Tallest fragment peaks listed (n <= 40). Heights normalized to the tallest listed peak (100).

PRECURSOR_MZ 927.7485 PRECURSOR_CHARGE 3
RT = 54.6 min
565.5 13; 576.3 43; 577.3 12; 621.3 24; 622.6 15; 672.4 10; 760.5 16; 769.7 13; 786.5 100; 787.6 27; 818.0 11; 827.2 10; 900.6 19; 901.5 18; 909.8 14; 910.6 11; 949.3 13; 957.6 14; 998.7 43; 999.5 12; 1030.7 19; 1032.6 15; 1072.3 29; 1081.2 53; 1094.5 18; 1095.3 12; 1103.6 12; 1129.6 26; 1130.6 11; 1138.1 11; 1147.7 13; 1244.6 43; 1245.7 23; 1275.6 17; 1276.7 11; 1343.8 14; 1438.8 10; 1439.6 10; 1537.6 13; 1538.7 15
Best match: DKYTITYM[Oxidation]DGAYVDGN[Deamidated]GNPISEANR - 0.95
Monoisotopic mass: 2780.2236 Da
Mass error: +0.0 ppm
Intensity explained: 77%
Cleavages seen: 12 of 24
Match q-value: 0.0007
Species: Butyrivibrio fibrisolvens
Precursor neutral mass: 2780.224 Da
Assigned peaks: y(11)^2 or b(9)-18^2 = 565.5, y(5) = 576.3, y(5) iso1 = 577.3, b(5) = 621.3, y(13)^2 or y(6)-17 = 672.4, b(13)-18^2 = 760.5, b(13)^2 = 769.7, y(7) = 786.5, y(7) iso1 = 787.6, y(16)^2 or b(14)-18^2 = 818.0, b(14)^2 = 827.2, y(8) = 900.6, y(18)^2 = 949.3, y(9) = 957.6, b(18)^2 = 998.7, y(19)^2 = 1030.7, b(8) = 1032.6, y(20)^2 = 1081.2, b(20)^2 = 1103.6, y(11) = 1129.6, y(11) iso1 = 1130.6, y(12) = 1244.6, y(12) iso1 = 1245.7, b(11) = 1275.6, b(11) iso1 = 1276.7, y(13) = 1343.8, b(12) = 1438.8

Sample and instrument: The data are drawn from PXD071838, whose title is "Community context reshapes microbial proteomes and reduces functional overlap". Protease for the digest: trypsin. Spectra were acquired by CID fragmentation. MS2 resolution: low (0.5 m/z tolerance).